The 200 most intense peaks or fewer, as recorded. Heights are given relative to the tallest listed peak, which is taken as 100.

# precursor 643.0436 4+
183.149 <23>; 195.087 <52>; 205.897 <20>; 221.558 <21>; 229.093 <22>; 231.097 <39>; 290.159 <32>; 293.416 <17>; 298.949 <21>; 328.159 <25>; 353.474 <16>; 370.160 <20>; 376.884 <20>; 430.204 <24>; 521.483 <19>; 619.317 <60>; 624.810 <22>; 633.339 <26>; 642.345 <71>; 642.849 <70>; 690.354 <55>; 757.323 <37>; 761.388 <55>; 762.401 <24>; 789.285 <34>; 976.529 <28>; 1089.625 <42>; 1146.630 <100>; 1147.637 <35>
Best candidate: NNVC(+57.02)FGGGVPIGGAC(+57.02)NSFAAGTATNR - 60% or another sequence or form - 40%
Precursor neutral mass: 2568.145 Da
Marked peaks:
b2: 229.093
b3: 328.159
y6: 619.317
y7: 690.354
y8: 761.388

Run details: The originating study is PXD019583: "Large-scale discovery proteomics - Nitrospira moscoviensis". Sample source (organism): Nitrospira moscoviensis. Conditions of this sample: run type: fraction series; strain: M-1; genome: NZ_CP011801.1; material: cells; medium: NOB mineral salts medium with nitrite; setting: membrane bioreactor, steady state; extract: soluble protein fraction, high pH reversed-phase fractionated; fraction: high pH fraction 7. Protease: trypsin. Instrument = Q Exactive.